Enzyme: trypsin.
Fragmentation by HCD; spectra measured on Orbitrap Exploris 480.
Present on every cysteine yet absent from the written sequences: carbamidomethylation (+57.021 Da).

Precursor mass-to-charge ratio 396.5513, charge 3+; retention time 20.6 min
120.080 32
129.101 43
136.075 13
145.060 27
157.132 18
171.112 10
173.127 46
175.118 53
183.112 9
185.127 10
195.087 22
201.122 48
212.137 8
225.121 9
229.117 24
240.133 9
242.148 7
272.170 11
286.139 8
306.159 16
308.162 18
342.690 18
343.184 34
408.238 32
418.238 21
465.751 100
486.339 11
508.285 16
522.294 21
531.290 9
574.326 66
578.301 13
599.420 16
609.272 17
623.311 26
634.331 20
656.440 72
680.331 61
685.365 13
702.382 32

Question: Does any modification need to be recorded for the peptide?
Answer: Nope.

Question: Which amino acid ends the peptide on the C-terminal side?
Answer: Residue: arginine (R).

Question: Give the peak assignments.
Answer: y1 +R (175.118), y3 +KD (418.238), y5 +GV (574.326), y6 +Q (702.382), y7(2+) +L (408.238), y8(2+) +D (465.751), y9(2+) +L (522.294), b2 +GS (145.060), y6-17 (685.365), y6-18(2+) (342.690), y6-17(2+) (343.184), b3-18 (240.133), internal SL-28 (173.127), internal SL-18 (183.112), internal SL (201.122), internal LD (229.117), internal LQ (242.148)

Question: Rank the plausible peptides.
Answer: GSLDLQGVKDR (99%)

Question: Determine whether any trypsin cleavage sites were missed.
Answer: Yes, 1; the enzyme did not cut after K9.

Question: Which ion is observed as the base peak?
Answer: Identity of m/z 465.751: y8(2+) - the last 8 residues (DLQGVKDR), charge 2+.

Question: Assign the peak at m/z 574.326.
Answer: At m/z 574.326 the ion is y5, which denotes the last 5 residues (GVKDR), charge 1+.